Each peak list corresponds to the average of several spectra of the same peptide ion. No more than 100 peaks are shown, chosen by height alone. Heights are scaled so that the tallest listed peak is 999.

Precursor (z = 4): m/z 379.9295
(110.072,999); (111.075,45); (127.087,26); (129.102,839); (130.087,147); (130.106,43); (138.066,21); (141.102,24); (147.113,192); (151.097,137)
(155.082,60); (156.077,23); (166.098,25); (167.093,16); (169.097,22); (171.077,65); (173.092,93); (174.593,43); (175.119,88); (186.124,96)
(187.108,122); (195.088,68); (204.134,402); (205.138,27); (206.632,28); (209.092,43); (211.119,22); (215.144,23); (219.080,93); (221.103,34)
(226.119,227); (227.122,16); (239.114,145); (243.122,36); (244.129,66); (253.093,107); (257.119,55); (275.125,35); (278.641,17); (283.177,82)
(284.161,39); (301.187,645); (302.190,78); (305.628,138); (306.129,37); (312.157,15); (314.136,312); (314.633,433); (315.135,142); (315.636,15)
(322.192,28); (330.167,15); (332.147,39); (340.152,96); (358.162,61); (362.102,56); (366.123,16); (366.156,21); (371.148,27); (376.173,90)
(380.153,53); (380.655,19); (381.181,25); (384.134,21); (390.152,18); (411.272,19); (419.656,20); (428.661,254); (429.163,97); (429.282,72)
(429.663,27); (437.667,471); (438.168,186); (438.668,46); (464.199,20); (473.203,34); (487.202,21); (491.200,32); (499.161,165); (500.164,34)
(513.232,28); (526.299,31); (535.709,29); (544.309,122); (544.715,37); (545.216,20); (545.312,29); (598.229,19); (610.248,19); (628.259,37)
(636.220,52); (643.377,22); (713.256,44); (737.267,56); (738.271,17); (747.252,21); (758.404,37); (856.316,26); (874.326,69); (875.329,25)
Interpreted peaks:
mz,ion
147.113,y1
204.134,y2
301.187,y3
151.097,y3++
429.282,y4
215.144,y4++
544.309,y5
643.377,y6
322.192,y6++
758.404,y7
239.114,b2
376.173,b3
513.232,b4
257.119,b4++
628.259,b5
314.633,b5++
874.326,b7
437.667,b7++
487.202,b8++
544.715,b9++
129.102,y1-H2O
130.087,y1-NH3
186.124,y2-H2O
187.108,y2-NH3
283.177,y3-H2O
284.161,y3-NH3
411.272,y4-H2O
206.632,y4-NH3++
526.299,y5-H2O
221.103,b2-H2O
358.162,b3-H2O
610.248,b5-H2O
305.628,b5-H2O++
371.148,b6-H2O++
856.316,b7-H2O
428.661,b7-H2O++
535.709,b9-H2O++
211.119,a2
127.087,internal PG-CO
155.082,internal PG
244.129,internal DK
253.093,internal HD
275.125,internal HH
362.102,internal DMD
384.134,internal HDM
390.152,internal HHD
491.200,internal THHD
499.161,internal HDMD
110.072,immonium H
111.075,immonium H 13C
130.106,y1-H2O 13C
205.138,y2 13C
302.190,y3 13C
306.129,b5-H2O++ 13C
315.135,b5++ 13C
315.636,b5++ 13C2
429.163,b7-H2O++ 13C
429.663,b7-H2O++ 13C2
438.168,b7++ 13C
438.668,b7++ 13C2
500.164,internal HDMD 13C
545.216,b9++ 13C
545.312,y5 13C
875.329,b7 13C
Putative peptide: HTHHDMDVDKPGK
Confidence: 99%
Modified residues: none | Explained intensity: 81% | Bond coverage: 11 of 12 | Protein's organism: Escherichia coli | Residues the ladder does not order: H1-T2

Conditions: The sample originates from Escherichia coli. Which fragmentation method? HCD.